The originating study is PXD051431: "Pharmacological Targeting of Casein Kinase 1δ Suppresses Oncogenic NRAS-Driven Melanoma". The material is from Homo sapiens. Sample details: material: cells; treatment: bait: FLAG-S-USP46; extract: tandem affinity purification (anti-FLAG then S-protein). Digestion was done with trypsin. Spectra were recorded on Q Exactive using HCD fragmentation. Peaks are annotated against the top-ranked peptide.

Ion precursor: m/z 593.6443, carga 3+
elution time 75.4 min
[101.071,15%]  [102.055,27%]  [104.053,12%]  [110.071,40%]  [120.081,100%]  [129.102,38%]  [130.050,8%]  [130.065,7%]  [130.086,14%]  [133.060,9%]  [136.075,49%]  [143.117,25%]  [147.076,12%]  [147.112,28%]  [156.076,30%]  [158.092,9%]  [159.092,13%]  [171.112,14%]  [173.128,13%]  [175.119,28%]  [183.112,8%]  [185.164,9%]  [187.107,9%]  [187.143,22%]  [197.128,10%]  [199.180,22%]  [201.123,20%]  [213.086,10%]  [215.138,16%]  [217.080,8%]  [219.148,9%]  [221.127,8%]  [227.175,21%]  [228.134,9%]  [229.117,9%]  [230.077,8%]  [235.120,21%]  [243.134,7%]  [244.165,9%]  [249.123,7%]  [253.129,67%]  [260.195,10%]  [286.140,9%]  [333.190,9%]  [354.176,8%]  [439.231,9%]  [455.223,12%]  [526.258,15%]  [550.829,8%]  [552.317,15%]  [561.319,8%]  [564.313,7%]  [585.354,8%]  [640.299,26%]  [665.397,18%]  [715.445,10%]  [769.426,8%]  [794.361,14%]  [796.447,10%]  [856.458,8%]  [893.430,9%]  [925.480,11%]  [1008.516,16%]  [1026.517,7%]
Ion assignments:
m/z 156.076: y1
m/z 253.129: y2
m/z 354.176: y3
m/z 455.223: y4
m/z 526.258: y5
m/z 640.299: y6
m/z 439.231: b4
m/z 552.317: b5
m/z 665.397: b6
m/z 796.447: b7
m/z 925.480: b8
m/z 1026.517: b9
m/z 235.120: y2-H2O
m/z 1008.516: b9-H2O
m/z 102.055: imm(E)
m/z 104.053: imm(M)
m/z 110.071: imm(H)
Sequences that fit:
  TSLHLLMETLNATTPH: 98%
Mods: none
Formula: C77H127N21O25S
Theoretical neutral mass: 1777.9033 Da
Precursor mass error: +4.4 ppm
Share of listed intensity explained: 33%
Observed mass: 1777.911 Da
Termini: one end was not made by the enzyme
Stretches of unproven order: T1-H4